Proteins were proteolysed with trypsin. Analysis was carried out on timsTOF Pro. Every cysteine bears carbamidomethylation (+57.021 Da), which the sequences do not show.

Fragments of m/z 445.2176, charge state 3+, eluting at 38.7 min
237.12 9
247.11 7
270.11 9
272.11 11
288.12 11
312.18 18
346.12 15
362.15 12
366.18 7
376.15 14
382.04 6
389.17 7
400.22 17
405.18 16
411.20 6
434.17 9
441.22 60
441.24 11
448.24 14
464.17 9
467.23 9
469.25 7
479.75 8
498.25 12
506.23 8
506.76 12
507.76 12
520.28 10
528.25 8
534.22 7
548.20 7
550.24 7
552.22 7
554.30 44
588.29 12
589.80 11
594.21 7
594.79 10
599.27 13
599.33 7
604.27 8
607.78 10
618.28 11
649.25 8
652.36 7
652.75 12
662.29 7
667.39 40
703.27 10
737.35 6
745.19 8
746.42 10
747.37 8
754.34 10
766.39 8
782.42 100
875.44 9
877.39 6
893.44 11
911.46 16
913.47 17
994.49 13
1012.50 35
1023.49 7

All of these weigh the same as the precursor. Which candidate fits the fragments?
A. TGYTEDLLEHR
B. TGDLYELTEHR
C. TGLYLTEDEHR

Option A. How many b and y ions does each candidate match? 11 for A, 5 for B and 4 for C.

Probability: 0.99
Peak assignments: 312.18 (y2) | 441.22 (y3) | 554.30 (y4) | 667.39 (y5) | 782.42 (y6) | 911.46 (y7) | 1012.50 (y8) | 506.76 (y8(2+)) | 588.29 (y9(2+)) | 552.22 (b5) | 893.44 (b8) | 994.49 (y8-H2O) | 498.25 (y8-NH3(2+)) | 405.18 (b4-H2O) | 534.22 (b5-H2O) | 649.25 (b6-H2O) | 346.12 (internal TED)